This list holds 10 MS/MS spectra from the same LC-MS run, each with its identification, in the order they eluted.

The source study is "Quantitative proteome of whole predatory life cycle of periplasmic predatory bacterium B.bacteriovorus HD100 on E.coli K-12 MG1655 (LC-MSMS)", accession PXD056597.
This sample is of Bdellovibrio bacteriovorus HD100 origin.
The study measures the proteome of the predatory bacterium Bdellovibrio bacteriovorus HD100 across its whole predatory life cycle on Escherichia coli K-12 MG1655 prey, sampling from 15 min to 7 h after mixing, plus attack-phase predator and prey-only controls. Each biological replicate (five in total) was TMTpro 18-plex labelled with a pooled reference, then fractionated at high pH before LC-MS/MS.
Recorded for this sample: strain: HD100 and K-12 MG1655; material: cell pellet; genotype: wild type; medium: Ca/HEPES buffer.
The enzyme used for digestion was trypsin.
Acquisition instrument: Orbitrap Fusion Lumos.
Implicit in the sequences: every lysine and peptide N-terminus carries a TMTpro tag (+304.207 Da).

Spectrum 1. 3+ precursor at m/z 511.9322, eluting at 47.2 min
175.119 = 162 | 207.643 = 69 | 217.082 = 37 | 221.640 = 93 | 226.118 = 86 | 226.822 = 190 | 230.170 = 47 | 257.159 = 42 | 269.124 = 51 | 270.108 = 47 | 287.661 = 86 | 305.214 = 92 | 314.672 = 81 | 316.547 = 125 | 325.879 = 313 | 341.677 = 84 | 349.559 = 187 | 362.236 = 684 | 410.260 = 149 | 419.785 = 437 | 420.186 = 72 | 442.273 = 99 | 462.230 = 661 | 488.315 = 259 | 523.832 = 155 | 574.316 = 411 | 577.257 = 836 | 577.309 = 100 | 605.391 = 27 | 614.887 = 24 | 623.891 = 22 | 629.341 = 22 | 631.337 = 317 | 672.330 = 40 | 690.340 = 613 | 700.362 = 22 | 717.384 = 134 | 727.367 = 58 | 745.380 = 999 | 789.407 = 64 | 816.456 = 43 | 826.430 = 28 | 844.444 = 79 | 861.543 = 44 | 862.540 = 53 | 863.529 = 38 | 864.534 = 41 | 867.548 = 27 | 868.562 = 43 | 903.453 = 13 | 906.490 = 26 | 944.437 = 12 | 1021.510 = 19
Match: GPDGNVLDASER (0.99)
Theoretical neutral mass: 1532.7755 Da; Precursor mass error: -0.5 ppm; Stretches of unproven order: P2-D3, A9-E11
Explained peaks: 175.119 [y1], 462.230 [y4], 577.257 [y5], 690.340 [y6], 789.407 [y7], 903.453 [y8], 362.236 [b1], 574.316 [b3], 631.337 [b4], 745.380 [b5], 844.444 [b6], 672.330 [y6-H2O], 727.367 [b5-H2O], 826.430 [b6-H2O], 717.384 [a5], 816.456 [a6], 217.082 [SE internal], 270.108 [PDG internal], 305.214 [cleaved tag]

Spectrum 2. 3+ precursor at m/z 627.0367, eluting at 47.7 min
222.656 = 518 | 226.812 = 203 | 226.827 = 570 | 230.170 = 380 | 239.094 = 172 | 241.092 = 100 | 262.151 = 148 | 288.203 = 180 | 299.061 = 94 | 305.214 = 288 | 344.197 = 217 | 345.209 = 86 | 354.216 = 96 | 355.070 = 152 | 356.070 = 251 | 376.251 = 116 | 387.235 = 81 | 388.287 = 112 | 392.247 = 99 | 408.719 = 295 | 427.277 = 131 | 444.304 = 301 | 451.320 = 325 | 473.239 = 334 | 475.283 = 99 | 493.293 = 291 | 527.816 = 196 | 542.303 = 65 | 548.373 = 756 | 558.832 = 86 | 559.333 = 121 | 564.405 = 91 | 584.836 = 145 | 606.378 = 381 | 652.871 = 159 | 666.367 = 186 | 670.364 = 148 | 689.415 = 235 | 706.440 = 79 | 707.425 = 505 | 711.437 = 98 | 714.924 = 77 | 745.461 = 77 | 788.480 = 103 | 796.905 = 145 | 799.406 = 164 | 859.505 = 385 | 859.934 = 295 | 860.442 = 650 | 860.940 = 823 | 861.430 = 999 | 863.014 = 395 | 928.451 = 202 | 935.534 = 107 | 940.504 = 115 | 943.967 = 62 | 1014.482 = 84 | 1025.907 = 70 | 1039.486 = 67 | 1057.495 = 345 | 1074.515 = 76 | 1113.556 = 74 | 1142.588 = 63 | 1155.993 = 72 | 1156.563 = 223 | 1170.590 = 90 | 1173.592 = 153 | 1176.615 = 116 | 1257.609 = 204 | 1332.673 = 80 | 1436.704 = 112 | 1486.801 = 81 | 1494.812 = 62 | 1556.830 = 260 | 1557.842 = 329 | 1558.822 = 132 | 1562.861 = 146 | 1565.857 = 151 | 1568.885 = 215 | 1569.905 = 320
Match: AMKDNYPK (0.90)
Theoretical neutral mass: 1878.0855 Da; Precursor mass error: +1.5 ppm; Stretches of unproven order: M2-K3
Explained peaks: 451.320 [y1], 548.373 [y2], 711.437 [y3], 940.504 [y5], 376.251 [b1], 527.816 [b4(2+)], 584.836 [b5(2+)], 666.367 [b6(2+)], 305.214 [cleaved tag]
Another precursor seems to contribute: STLTVEEEQDRLR (3+, m/z 627.34): 288.203 [y2], 444.304 [y3], 493.293 [b2], 559.333 [y4], 606.378 [b3], 707.425 [b4], 935.534 [b6], 1074.515 [y8], 1173.592 [y9], 1436.704 [b10]

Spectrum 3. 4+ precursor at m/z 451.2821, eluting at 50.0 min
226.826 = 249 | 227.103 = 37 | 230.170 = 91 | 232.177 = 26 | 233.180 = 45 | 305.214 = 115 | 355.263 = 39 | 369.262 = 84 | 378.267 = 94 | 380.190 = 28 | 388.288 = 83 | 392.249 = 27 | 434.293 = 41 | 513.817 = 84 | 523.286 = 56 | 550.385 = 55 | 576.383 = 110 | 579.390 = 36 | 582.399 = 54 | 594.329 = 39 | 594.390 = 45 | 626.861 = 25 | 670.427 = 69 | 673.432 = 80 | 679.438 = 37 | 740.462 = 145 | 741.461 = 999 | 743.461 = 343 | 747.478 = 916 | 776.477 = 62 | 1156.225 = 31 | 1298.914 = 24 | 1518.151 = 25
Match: SMAKPEVK (0.90)
Theoretical neutral mass: 1801.0953 Da; Precursor mass error: +2.2 ppm; Stretches of unproven order: V7-K8
Explained peaks: 550.385 [y2], 679.438 [y3], 776.477 [y4], 392.249 [b1], 523.286 [b2], 594.329 [b3], 513.817 [b4(2+)], 626.861 [b6(2+)], 434.293 [y1-NH3], 305.214 [cleaved tag]

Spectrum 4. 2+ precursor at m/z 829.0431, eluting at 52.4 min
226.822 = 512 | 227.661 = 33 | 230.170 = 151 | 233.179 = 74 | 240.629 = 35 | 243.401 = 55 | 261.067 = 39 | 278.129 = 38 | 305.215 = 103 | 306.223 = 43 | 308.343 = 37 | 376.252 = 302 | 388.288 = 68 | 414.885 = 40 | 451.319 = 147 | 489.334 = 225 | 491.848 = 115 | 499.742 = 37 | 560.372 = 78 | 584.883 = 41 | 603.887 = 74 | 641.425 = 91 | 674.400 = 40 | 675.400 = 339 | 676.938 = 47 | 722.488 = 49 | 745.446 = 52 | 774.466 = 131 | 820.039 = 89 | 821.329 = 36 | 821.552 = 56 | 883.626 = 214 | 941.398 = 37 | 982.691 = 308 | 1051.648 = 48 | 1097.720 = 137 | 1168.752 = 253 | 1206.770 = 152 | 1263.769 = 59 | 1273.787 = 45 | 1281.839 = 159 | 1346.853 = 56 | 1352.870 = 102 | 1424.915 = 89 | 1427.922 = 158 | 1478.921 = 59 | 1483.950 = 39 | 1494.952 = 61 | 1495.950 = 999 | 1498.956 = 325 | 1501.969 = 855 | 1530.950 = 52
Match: AIADVKK (0.99)
Theoretical neutral mass: 1656.0756 Da; Precursor mass error: -2.4 ppm; Stretches of unproven order: none
Explained peaks: 451.319 [y1], 883.626 [y2], 982.691 [y3], 1097.720 [y4], 1168.752 [y5], 584.883 [y5(2+)], 1281.839 [y6], 641.425 [y6(2+)], 376.252 [b1], 489.334 [b2], 560.372 [b3], 675.400 [b4], 774.466 [b5], 1206.770 [b6], 603.887 [b6(2+)], 820.039 [prec-H2O(2+)], 305.215 [cleaved tag]

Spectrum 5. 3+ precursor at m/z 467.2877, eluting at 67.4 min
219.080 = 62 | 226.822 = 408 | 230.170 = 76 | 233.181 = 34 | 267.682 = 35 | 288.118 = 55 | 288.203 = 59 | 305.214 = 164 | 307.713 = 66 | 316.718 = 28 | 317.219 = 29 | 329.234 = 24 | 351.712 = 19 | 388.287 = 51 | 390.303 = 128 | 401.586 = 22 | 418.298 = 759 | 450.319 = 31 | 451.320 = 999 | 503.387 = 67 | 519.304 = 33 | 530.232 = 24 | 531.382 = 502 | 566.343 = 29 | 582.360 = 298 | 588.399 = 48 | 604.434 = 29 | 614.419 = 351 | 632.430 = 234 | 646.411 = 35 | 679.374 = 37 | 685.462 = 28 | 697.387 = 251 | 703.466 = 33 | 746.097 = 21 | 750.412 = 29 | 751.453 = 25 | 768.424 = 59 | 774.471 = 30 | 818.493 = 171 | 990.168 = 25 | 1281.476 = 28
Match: LITADMK (0.99)
Theoretical neutral mass: 1398.8402 Da; Precursor mass error: +0.8 ppm; Stretches of unproven order: none
Explained peaks: 451.320 [y1], 582.360 [y2], 697.387 [y3], 768.424 [y4], 418.298 [b1], 531.382 [b2], 632.430 [b3], 703.466 [b4], 818.493 [b5], 679.374 [y3-H2O], 750.412 [y4-H2O], 614.419 [b3-H2O], 685.462 [b4-H2O], 390.303 [a1], 503.387 [a2], 604.434 [a3], 288.118 [TAD internal], 305.214 [cleaved tag]

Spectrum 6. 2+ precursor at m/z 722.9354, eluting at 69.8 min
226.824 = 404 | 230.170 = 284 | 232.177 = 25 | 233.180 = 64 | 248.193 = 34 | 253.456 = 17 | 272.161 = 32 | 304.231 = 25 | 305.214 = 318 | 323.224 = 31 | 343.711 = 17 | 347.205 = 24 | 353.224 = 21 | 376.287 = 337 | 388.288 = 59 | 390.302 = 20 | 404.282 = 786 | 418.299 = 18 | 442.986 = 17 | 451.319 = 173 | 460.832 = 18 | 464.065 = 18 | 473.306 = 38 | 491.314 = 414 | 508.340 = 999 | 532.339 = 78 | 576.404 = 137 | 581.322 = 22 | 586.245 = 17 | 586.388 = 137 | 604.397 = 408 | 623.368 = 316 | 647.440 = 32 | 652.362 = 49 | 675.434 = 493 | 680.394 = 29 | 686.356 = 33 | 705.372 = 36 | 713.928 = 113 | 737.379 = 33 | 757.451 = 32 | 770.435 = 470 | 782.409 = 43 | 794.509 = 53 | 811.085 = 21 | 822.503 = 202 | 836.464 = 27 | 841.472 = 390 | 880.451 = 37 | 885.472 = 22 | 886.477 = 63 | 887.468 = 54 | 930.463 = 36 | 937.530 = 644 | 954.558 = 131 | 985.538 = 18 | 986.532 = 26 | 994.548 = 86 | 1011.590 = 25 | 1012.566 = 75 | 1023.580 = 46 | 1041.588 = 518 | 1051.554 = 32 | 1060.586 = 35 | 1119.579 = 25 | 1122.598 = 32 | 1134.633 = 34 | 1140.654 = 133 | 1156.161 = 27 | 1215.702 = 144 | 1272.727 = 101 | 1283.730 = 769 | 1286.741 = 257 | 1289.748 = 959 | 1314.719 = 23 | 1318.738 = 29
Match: VSLAFDGK (0.99)
Theoretical neutral mass: 1443.8583 Da; Precursor mass error: -1.4 ppm; Stretches of unproven order: none
Explained peaks: 451.319 [y1], 508.340 [y2], 623.368 [y3], 770.435 [y4], 841.472 [y5], 954.558 [y6], 1041.588 [y7], 404.282 [b1], 491.314 [b2], 604.397 [b3], 675.434 [b4], 822.503 [b5], 937.530 [b6], 994.548 [b7], 1023.580 [y7-H2O], 473.306 [b2-H2O], 586.388 [b3-H2O], 376.287 [a1], 576.404 [a3], 647.440 [a4], 794.509 [a5], 713.928 [prec-H2O(2+)], 272.161 [SLA internal], 305.214 [cleaved tag]

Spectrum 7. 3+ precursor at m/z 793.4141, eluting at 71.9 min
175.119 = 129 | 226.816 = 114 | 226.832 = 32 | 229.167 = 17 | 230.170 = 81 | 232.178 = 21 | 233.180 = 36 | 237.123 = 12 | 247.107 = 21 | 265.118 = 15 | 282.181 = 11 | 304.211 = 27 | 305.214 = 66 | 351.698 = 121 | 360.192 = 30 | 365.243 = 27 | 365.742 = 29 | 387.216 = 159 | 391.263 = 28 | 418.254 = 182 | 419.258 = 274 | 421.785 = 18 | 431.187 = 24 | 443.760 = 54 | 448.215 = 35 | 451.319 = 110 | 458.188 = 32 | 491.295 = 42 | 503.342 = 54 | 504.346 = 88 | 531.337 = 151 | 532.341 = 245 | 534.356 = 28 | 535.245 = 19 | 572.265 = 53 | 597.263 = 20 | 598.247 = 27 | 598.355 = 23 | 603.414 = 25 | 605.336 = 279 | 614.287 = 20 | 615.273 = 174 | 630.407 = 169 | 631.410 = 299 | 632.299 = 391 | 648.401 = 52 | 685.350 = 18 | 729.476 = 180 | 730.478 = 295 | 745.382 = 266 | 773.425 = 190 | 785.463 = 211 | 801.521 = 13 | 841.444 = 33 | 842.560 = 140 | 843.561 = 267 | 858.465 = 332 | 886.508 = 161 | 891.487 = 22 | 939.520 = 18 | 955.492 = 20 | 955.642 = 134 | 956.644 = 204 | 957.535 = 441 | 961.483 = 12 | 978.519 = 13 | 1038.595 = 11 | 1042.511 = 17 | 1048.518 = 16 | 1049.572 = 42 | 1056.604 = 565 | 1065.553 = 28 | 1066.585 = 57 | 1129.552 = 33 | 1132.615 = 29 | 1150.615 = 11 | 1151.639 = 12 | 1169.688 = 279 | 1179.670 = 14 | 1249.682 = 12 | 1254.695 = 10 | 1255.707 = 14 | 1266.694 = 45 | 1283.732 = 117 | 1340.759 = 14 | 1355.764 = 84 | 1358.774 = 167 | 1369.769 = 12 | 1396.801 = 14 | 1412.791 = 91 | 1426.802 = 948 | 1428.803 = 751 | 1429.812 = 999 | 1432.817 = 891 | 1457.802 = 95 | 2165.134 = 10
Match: WNPALYTVSSNENM(+15.99)K (0.90)
Theoretical neutral mass: 2377.2233 Da; Precursor mass error: -1.2 ppm; Stretches of unproven order: P3-A4, E12-N13
Explained peaks: 451.319 [y1], 598.355 [y2], 841.444 [y4], 955.492 [y5], 1042.511 [y6], 1129.552 [y7], 491.295 [b1], 605.336 [b2], 773.425 [b4], 886.508 [b5], 1049.572 [b6], 1150.615 [b7], 1249.682 [b8], 534.356 [y2-CH4SO], 648.401 [y3-CH4SO], 891.487 [y5-CH4SO], 978.519 [y6-CH4SO], 1065.553 [y7-CH4SO], 685.350 [b3-NH3], 1132.615 [b7-H2O], 305.214 [cleaved tag]

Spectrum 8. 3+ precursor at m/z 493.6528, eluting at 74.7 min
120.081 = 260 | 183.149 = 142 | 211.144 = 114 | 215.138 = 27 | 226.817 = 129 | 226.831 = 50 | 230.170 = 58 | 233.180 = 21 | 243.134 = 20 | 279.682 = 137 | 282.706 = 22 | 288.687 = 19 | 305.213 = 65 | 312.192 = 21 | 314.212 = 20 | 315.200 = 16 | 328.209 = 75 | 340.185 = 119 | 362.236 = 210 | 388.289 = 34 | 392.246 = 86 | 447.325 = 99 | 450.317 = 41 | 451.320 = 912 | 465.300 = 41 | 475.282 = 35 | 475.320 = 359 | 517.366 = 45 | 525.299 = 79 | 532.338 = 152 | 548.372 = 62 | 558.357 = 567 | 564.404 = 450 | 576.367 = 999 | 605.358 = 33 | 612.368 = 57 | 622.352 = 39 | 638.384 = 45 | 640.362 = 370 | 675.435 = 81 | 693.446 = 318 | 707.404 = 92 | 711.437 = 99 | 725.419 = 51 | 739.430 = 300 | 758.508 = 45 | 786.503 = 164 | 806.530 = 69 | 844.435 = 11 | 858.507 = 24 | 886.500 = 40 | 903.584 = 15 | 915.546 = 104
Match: GITPLELK (0.99)
Theoretical neutral mass: 1477.9365 Da; Precursor mass error: +0.0 ppm; Stretches of unproven order: none
Explained peaks: 451.320 [y1], 564.404 [y2], 282.706 [y2(2+)], 693.446 [y3], 806.530 [y4], 903.584 [y5], 362.236 [b1], 475.320 [b2], 576.367 [b3], 786.503 [b5], 915.546 [b6], 675.435 [y3-H2O], 558.357 [b3-H2O], 447.325 [a2], 548.372 [a3], 758.508 [a5], 183.149 [PL-CO internal], 211.144 [PL internal], 215.138 [IT internal], 243.134 [LE internal], 312.192 [ITP internal], 340.185 [PLE internal], 305.213 [cleaved tag]

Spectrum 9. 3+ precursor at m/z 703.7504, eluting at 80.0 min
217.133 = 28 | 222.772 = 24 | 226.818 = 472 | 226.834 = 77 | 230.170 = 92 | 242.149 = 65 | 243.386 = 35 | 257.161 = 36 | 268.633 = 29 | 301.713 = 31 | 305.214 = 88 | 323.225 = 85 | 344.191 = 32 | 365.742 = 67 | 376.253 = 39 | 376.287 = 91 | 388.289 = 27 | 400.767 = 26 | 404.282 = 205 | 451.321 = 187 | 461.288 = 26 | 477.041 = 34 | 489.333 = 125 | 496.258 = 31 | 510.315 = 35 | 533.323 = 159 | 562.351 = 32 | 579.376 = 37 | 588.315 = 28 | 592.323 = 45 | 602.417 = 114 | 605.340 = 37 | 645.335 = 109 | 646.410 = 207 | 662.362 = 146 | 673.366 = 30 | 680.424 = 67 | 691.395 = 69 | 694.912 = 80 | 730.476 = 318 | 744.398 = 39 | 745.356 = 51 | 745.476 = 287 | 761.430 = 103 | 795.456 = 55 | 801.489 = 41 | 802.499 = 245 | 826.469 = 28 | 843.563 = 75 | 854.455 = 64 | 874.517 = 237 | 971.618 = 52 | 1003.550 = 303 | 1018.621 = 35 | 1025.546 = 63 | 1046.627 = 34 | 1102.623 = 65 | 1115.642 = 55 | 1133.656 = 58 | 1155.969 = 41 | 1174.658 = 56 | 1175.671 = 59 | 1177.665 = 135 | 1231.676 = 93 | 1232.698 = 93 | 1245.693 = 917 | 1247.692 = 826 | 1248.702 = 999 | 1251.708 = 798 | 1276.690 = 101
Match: ALLQLQITEDTQK (0.90)
Theoretical neutral mass: 2108.2338 Da; Precursor mass error: -2.1 ppm; Stretches of unproven order: T8-E9
Explained peaks: 451.321 [y1], 579.376 [y2], 680.424 [y3], 795.456 [y4], 1025.546 [y6], 376.253 [b1], 489.333 [b2], 602.417 [b3], 730.476 [b4], 843.563 [b5], 971.618 [b6], 562.351 [y2-NH3], 305.214 [cleaved tag]
Another precursor seems to contribute: VELVGPFSVR (2+, m/z 703.92): 533.323 [b2], 605.340 [y5], 646.410 [b3], 662.362 [y6], 745.476 [b4], 761.430 [y7], 802.499 [b5], 874.517 [y8], 1003.550 [y9], 1133.656 [b8]

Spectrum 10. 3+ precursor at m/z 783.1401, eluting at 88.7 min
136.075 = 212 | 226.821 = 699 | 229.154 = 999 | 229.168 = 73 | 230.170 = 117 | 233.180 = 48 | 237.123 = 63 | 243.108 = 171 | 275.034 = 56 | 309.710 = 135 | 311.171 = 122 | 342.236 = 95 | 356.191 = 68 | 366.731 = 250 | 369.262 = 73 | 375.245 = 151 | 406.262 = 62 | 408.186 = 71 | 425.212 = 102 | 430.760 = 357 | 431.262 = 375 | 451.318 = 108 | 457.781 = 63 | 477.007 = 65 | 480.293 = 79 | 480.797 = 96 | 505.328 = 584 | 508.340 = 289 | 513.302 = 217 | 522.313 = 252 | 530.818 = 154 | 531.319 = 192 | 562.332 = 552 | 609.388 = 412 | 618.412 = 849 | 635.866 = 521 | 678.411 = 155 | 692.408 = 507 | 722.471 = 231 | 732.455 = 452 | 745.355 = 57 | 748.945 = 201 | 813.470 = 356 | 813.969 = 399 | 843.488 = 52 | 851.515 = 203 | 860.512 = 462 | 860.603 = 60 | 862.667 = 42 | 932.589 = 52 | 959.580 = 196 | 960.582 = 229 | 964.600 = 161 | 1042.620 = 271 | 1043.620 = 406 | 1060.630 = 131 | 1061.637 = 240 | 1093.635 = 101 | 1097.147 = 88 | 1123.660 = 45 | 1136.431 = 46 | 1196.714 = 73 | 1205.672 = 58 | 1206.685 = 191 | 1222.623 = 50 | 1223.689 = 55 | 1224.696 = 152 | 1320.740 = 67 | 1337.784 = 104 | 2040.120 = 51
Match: KAAEDFLLELTGK (0.99)
Theoretical neutral mass: 2346.3980 Da; Precursor mass error: +0.2 ppm; Stretches of unproven order: A2-D5
Explained peaks: 451.318 [y1], 508.340 [y2], 609.388 [y3], 722.471 [y4], 851.515 [y5], 964.600 [y6], 369.262 [b1(2+)], 1123.660 [b5], 562.332 [b5(2+)], 635.866 [b6(2+)], 692.408 [b7(2+)], 748.945 [b8(2+)], 813.470 [b9(2+)], 813.969 [b9(2+)+i]